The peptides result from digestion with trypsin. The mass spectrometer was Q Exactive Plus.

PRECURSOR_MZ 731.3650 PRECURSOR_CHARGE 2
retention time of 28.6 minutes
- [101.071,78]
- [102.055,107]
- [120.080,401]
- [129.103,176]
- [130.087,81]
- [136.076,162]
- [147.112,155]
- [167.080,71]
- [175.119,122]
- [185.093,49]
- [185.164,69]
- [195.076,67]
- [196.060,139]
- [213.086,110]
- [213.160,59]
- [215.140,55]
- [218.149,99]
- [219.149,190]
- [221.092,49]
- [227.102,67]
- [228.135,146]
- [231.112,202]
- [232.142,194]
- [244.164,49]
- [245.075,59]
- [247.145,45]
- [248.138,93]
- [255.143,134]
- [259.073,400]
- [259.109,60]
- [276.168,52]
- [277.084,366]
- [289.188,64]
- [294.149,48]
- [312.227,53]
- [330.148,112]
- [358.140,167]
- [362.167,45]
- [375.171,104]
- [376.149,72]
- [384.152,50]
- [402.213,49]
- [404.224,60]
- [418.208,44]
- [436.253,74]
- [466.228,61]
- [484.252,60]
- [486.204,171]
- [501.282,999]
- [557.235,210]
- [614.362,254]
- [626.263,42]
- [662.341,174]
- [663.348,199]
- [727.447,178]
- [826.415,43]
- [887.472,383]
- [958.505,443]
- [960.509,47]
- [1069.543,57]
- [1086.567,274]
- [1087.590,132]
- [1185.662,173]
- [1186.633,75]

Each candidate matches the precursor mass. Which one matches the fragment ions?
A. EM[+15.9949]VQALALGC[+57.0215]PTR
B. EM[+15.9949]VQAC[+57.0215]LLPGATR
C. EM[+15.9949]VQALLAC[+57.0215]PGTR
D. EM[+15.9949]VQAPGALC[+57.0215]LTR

Choice B, EM[+15.9949]VQAC[+57.0215]LLPGATR. How many b and y ions does each candidate match? 8 for A, 12 for B, 8 for C and 8 for D.

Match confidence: confident
Peak labels: 101.071 = immonium Q; 102.055 = a1; 175.119 = y1; 213.086 = b2-CH4SO; 228.135 = int(VQ); 259.073 = b2-H2O; 276.168 = y2; 277.084 = b2; 358.140 = b3-H2O; 375.171 = int(M[+15.9949]VQ); 376.149 = b3; 404.224 = y4; 484.252 = y5-NH3; 486.204 = b4-H2O; 501.282 = y5; 557.235 = b5-H2O; 614.362 = y6; 727.447 = y7; 887.472 = y8; 958.505 = y9; 1069.543 = y10-NH3; 1086.567 = y10; 1185.662 = y11